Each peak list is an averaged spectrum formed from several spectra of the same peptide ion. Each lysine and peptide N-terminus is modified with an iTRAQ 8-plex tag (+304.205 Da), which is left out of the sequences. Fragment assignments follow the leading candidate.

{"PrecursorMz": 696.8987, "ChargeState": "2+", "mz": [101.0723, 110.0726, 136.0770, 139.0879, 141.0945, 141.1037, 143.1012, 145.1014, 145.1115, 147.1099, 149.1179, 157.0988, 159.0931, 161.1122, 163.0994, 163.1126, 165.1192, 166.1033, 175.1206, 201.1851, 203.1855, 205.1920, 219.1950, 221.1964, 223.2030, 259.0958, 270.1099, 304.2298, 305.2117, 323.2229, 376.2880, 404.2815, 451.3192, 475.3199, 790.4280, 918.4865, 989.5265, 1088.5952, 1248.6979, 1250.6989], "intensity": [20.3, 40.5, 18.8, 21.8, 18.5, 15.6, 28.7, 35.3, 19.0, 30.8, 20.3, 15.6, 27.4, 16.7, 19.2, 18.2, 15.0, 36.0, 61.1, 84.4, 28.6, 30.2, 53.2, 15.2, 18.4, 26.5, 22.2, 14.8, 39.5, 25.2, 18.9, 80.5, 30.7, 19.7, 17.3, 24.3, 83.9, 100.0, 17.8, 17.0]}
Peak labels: 101.07 (immonium Q), 159.09 (immonium W), 175.12 (y1), 305.21 (cleaved tag), 376.29 (a1), 404.28 (b1), 475.32 (b2), 790.43 (y6), 918.49 (y7), 989.53 (y8)
Matches: {"VAQSLQTWR": "very strong"}
Modifications: only the fixed ones | Monoisotopic mass: 1391.7828 Da | Explained intensity: 32% | Backbone bonds with an ion: 4 of 8 | Source protein: Glyoxylate/hydroxypyruvate reductase A (ghrA, P75913) | Protein positions: 151-159 | Order not fixed by the main ion series: S4-W8

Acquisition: The specimen is from Escherichia coli. MS/MS fragmentation: HCD.